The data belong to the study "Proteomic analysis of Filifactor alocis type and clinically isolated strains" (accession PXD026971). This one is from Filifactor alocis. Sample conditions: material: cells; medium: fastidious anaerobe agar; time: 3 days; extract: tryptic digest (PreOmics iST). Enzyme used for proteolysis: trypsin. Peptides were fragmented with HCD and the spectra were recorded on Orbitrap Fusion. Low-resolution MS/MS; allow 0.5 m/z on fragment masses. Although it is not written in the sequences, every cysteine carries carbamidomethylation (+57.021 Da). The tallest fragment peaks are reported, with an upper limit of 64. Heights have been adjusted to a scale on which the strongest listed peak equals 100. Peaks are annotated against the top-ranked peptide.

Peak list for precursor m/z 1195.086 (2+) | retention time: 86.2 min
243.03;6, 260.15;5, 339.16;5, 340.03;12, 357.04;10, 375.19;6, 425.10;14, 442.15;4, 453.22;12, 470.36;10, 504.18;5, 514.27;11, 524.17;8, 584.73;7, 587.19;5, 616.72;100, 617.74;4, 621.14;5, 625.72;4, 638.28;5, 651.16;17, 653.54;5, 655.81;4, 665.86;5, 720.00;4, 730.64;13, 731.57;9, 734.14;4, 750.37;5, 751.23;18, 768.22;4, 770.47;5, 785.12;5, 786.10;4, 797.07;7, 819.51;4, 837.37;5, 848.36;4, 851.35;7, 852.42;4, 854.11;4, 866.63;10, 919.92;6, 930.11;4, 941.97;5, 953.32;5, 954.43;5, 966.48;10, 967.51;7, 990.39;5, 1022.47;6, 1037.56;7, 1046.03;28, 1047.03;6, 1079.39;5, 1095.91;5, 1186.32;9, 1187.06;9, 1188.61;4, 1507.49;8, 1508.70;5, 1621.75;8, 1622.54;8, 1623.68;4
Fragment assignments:
mz,ion
260.15,y2
339.16,b3-18
340.03,b3-17
357.04,b3
375.19,y3
442.15,a4
453.22,b4-17
470.36,b4
504.18,y4
524.17,b5-17
638.28,b6-17
651.16,y5
751.23,b7-17
768.22,b7
851.35,y7
852.42,y7 isotope
966.48,y8
967.51,y8 isotope
1079.39,y9
1186.32,precursor-18^2+
1187.06,precursor-17^2+
1621.75,y14
Putative peptide: QNNIANINGEQNIDTVFEDIK (near certain)
Modified residues: none | Molecular formula: C101H161N29O38 | Calculated monoisotopic mass: 2388.1557 Da | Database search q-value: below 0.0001 | From protein: Adenylate kinase (adk, D6GQ51) | Order not shown by the fragments: Q1-N3, A5-I7, N8-N12, T15-V16, I20-K21